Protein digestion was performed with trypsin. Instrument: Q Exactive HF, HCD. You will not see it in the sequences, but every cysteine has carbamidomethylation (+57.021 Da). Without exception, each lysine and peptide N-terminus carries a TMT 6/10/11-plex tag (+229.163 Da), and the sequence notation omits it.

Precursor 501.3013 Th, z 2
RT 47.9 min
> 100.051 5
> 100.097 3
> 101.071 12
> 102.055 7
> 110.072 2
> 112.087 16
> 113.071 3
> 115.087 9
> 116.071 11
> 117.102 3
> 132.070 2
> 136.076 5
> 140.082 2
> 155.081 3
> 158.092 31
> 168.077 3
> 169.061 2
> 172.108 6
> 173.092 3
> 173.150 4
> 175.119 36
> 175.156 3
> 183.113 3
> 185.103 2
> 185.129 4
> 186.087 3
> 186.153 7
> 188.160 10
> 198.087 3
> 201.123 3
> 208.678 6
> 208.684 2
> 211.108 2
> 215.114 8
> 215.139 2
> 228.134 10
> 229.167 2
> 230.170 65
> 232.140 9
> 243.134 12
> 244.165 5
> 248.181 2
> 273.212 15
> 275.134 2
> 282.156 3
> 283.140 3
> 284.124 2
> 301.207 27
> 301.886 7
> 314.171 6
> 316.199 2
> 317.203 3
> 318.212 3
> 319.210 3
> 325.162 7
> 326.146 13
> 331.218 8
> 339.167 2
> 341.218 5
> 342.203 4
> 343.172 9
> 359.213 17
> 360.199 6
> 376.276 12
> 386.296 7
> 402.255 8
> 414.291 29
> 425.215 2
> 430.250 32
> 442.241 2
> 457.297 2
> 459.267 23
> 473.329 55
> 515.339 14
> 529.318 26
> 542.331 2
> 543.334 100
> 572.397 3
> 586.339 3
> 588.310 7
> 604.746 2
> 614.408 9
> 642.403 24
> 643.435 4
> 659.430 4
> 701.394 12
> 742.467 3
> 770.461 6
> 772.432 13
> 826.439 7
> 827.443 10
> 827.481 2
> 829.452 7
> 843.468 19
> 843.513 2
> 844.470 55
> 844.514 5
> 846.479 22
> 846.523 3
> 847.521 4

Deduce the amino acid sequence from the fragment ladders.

Precursor at m/z 501.3013 and 2+, hence neutral mass 1000.588 Da.

Start at 19.018 (water plus a proton) and follow the y series from the C-terminus:
y1 175.119: +156.101 = R
y2 232.140: +57.021 = G
y3 360.199: +128.059 = Q
y4 459.267: +99.068 = V
y5 588.310: +129.043 = E
y6 701.394: +113.084 = L/I
Last y ion to whole peptide (MH+): 300.20 = A with the terminal +229.16

Beginning at a proton (1.007), read the b ions from the N-terminus:
b1 301.207: +300.200 = A with the terminal +229.16
b2 414.291: +113.084 = L/I
b3 543.334: +129.043 = E
b4 642.403: +99.069 = V
b5 770.461: +128.058 = Q
b6 827.481: +57.020 = G
Gap between the last b ion and the whole peptide (MH+, less water): 156.10 = R

Match = ALEVQGR, mass (calc.) = 1000.587 Da. Note that the steps do not separate L from I.

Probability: 99%
Annotation: 101.071 -> immonium Q, 102.055 -> immonium E, 112.087 -> immonium R-NH3, 158.092 -> y1-NH3, 175.119 -> y1, 215.114 -> y2-NH3, 230.170 -> tag ion, 232.140 -> y2, 273.212 -> a1, 301.207 -> b1, 342.203 -> int LEV, 343.172 -> y3-NH3, 360.199 -> y3, 386.296 -> a2, 414.291 -> b2, 442.241 -> y4-NH3, 459.267 -> y4, 515.339 -> a3, 543.334 -> b3, 588.310 -> y5, 614.408 -> a4, 642.403 -> b4, 701.394 -> y6, 742.467 -> a5, 770.461 -> b5, 827.481 -> b6